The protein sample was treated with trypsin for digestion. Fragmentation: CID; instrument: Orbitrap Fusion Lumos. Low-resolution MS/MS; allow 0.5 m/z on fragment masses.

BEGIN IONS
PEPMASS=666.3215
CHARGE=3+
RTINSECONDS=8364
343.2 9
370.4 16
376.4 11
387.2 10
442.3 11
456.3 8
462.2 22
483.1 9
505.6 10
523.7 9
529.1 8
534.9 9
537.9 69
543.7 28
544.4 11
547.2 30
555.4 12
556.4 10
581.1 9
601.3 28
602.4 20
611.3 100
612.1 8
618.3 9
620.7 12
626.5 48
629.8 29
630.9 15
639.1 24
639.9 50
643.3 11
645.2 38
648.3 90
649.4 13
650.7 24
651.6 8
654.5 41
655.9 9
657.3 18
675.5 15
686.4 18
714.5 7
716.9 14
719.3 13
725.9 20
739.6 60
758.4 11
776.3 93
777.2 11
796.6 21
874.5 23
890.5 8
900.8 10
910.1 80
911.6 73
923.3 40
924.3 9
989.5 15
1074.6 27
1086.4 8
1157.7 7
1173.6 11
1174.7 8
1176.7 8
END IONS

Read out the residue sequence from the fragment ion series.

Neutral mass 1995.943 Da (precursor m/z 666.3215, 3+).

The y series is read from the C-terminus and starts from water plus a proton (19.018):
y? 387.2: +368.2 = an unassigned stretch
y? 547.2: +160.0 = C(+57.02)
y? 648.3: +101.1 = T
y? 719.3: +71.0 = A
y? 776.3: +57.0 = G
y? 923.3: +147.0 = possibly F, or M(+15.99)
y? 1086.4: +163.1 = Y
MH+ exceeds the last y ion by 910.5, corresponding to an unassigned stretch

b ions, from the N-terminus, starting at a proton (1.007):
b2 442.3: +441.3 = a gap (could be D + P, or L/I + V, after taking off the terminal +229.16, in either order)
b3 555.4: +113.1 = L/I
b4 626.5: +71.1 = A
b5 739.6: +113.1 = L/I
b6 796.6: +57.0 = G
b7 911.6: +115.0 = D
b8 1074.6: +163.0 = Y

Sequence with mass gaps: [441.3 Da]LALGDY[147.0 Da]GATC[+57.0215][368.2 Da]. Any L could be I.

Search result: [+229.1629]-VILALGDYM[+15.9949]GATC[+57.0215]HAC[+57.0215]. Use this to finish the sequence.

[+229.1629]-VI accounts for the 441.3 gap (calc. 441.315).
M[+15.9949] accounts for the 147.0 gap (calc. 147.035).
HAC[+57.0215] accounts for the 368.2 gap (calc. 368.127).
The whole peptide comes to 1995.942 Da, against 1995.943 measured.

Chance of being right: 99%
Identified fragments: 387.2 -> y3; 547.2 -> y4; 648.3 -> y5; 719.3 -> y6; 776.3 -> y7; 923.3 -> y8; 462.2 -> y8^2; 1086.4 -> y9; 543.7 -> y9^2; 601.3 -> y10^2; 629.8 -> y11^2; 686.4 -> y12^2; 442.3 -> b2; 555.4 -> b3; 626.5 -> b4; 739.6 -> b5; 796.6 -> b6; 911.6 -> b7; 1074.6 -> b8; 537.9 -> b8^2; 611.3 -> b9^2; 639.9 -> b10^2; 675.5 -> b11^2; 725.9 -> b12^2; 874.5 -> b14^2; 910.1 -> b15^2; 534.9 -> y9-H2O^2; 529.1 -> b8-H2O^2; 716.9 -> b12-H2O^2; 649.4 -> y5 M+1; 777.2 -> y7 M+1; 924.3 -> y8 M+1